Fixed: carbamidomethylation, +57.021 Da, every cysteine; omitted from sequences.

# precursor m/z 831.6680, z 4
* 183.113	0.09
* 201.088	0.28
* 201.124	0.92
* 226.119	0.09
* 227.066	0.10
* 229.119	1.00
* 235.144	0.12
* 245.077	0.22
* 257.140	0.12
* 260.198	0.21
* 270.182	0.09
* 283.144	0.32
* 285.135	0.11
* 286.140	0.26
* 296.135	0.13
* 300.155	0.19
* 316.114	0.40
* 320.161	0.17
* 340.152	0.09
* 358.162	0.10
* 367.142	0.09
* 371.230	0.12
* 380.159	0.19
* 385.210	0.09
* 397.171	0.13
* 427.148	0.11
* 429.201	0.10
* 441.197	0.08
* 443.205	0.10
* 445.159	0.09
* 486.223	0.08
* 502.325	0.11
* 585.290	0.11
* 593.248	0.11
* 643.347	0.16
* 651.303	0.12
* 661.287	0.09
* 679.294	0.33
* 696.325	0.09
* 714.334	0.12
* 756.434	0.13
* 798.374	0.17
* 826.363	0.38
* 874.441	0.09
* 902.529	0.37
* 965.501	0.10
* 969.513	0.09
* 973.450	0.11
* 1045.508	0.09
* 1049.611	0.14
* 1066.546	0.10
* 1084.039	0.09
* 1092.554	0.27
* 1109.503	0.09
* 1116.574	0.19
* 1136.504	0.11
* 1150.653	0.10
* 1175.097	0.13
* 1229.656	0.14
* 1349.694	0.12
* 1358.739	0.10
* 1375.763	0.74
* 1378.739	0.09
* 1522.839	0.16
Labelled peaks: 260.198 (y2) | 502.325 (y4) | 902.529 (y9) | 1049.611 (y10) | 1150.653 (y11) | 201.088 (b2) | 316.114 (b3) | 429.201 (b4) | 1136.504 (b18^2+) | 371.230 (y3-H2O)
Peptide matches: {"AEDLAVYYCQQYYSYPRTFGGGTKLEIK as its M+3 isotope": "85%"}
Mods: only the fixed ones
Molecular formula: C152H222N36O46S
Calculated mass: 3319.5860 Da
Matched intensity: 17%
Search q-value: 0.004
Residues the ladder does not order: A1-E2, A5-R17, G20-K24, L25-E26, I27-K28

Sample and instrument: The peptides result from digestion with trypsin. MS2 spectra: HCD, acquired on Q Exactive.